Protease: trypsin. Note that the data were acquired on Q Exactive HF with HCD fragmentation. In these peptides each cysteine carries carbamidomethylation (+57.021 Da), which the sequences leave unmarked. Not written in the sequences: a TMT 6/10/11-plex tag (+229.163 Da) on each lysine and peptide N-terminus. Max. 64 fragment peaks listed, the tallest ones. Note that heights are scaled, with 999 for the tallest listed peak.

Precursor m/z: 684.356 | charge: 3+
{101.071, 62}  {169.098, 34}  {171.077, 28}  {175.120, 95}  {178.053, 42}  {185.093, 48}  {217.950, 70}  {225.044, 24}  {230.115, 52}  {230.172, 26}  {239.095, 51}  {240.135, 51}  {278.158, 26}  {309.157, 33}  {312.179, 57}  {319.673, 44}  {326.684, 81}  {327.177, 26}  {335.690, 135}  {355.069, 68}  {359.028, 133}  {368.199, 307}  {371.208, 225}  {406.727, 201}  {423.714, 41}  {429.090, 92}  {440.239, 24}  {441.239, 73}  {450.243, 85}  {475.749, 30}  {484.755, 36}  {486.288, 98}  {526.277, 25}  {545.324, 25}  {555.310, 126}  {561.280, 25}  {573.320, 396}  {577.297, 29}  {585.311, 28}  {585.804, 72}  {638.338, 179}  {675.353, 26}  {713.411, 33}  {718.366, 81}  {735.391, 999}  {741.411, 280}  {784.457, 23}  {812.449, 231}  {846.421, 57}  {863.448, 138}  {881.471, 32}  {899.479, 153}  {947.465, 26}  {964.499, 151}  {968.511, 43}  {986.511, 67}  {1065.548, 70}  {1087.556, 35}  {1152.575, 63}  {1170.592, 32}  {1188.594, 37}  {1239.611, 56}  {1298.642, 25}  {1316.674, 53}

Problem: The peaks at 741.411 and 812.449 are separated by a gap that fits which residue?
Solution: The match is alanine (A): gap 71.038, residue mass 71.037.

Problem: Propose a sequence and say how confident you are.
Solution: AGGASPAASSTTQPPTQHR, very strong

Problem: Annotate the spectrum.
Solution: y1 (175.120) | y2 (312.179) | y3 (440.239) | y5 (638.338) | y5++ (319.673) | y6 (735.391) | y6++ (368.199) | y7 (863.448) | y8 (964.499) | y9 (1065.548) | y10 (1152.575) | y11 (1239.611) | b4 (486.288) | b5 (573.320) | b7 (741.411) | b8 (812.449) | b9 (899.479) | b10 (986.511) | b11 (1087.556) | b13 (1316.674) | y6-NH3 (718.366) | y7-NH3 (846.421) | y7-NH3++ (423.714) | y8-NH3 (947.465) | b5-H2O (555.310) | b9-H2O (881.471) | b10-H2O (968.511) | b12-H2O (1170.592) | a5 (545.324) | a7 (713.411) | a8 (784.457) | PA internal (169.098) | SP internal (185.093) | TQ internal (230.115) | PAA internal (240.135) | PPTQH internal (561.280) | immonium Q (101.071) | whole tag (230.172)

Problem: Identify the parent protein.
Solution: Interferon regulatory factor 2 binding protein 1 (Irf2bp1, D4AAZ8), residues 449 to 467.

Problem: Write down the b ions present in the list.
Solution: b4, b5, b7, b8, b9, b10, b11 and b13.

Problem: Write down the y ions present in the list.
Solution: y1, y2, y3, y5, y6, y7, y8, y9, y10 and y11.